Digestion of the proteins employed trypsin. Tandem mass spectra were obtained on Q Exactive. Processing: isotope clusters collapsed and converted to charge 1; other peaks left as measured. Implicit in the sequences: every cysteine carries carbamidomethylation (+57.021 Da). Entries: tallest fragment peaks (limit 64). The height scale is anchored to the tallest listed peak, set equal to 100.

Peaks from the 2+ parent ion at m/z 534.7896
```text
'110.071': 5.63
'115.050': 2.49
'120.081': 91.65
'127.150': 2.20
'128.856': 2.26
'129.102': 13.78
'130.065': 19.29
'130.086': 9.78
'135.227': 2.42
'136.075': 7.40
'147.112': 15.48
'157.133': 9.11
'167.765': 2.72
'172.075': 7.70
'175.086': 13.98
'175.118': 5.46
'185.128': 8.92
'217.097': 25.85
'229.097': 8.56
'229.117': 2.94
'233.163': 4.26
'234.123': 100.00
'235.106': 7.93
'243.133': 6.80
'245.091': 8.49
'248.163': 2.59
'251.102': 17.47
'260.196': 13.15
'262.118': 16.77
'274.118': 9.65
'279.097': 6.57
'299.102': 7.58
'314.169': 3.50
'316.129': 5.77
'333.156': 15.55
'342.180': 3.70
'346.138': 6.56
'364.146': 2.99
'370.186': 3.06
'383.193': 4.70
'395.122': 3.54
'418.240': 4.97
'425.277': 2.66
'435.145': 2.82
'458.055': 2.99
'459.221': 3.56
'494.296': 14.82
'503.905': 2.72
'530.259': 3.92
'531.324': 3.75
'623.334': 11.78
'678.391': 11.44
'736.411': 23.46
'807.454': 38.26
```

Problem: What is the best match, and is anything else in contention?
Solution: NFALESFIK [near certain, 99%]

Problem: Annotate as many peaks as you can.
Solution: 120.081 immonium F; 129.102 y1-H2O; 130.086 y1-NH3; 147.112 y1; 157.133 int AL-CO; 185.128 int AL; 217.097 int SF-H2O; 234.123 a2; 235.106 int SF; 243.133 int LE; 245.091 b2-NH3; 260.196 y2; 262.118 b2; 314.169 int ALE; 316.129 b3-NH3; 333.156 b3; 494.296 y4; 623.334 y5; 736.411 y6; 807.454 y7

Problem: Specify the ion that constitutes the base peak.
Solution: The ion at m/z 234.123 is a2, corresponding to the first 2 residues (NF), charge 1+, minus CO.

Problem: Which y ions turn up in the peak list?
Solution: y1, y2, y4, y5, y6 and y7.